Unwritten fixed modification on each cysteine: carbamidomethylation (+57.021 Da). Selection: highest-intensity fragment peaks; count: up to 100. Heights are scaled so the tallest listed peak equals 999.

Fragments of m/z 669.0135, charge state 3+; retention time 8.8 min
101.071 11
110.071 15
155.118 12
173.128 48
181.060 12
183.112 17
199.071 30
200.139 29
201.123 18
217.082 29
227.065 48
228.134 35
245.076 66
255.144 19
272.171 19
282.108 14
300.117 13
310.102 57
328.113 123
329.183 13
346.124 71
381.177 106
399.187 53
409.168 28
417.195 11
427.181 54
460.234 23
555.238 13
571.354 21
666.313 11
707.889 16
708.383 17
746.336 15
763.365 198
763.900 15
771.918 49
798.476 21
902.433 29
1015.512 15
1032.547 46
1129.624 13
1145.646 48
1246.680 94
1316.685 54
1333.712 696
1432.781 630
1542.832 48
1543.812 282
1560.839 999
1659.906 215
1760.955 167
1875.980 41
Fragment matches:
  272.171 y2
  666.313 y5
  763.365 y6
  460.234 y7^2
  1032.547 y8
  1246.680 y10
  1333.712 y11
  1432.781 y12
  1560.839 y13
  1659.906 y14
  1760.955 y15
  1875.980 y16
  245.076 b2
  346.124 b3
  255.144 y2-NH3
  746.336 y6-NH3
  902.433 y7-NH3
  1316.685 y11-NH3
  707.889 y12-H2O^2
  708.383 y12-NH3^2
  1542.832 y13-H2O
  1543.812 y13-NH3
  771.918 y13-H2O^2
  227.065 b2-H2O
  328.113 b3-H2O
  427.181 b4-H2O
  555.238 b5-H2O
  217.082 a2
  173.128 internal TV-CO
  183.112 internal TV-H2O
  200.139 internal VQ-CO
  201.123 internal TV
  228.134 internal VQ
  329.183 internal TVQ
  101.071 imm. Q
  110.071 imm. H
Call: EDTVQVSTLLRPPHCPR (prob. 0.99)
PTMs: only the fixed ones | Formula: C85H141N27O27S | Precursor error: -1.2 ppm | Bonds covered: 12 of 16 | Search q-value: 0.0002 | Precursor neutral mass: 2004.019 Da | Residues the ladder does not order: T8-L9, P13-C15, P16-R17

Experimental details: Proteins were subjected to digestion with trypsin. Spectra from Orbitrap Fusion Lumos.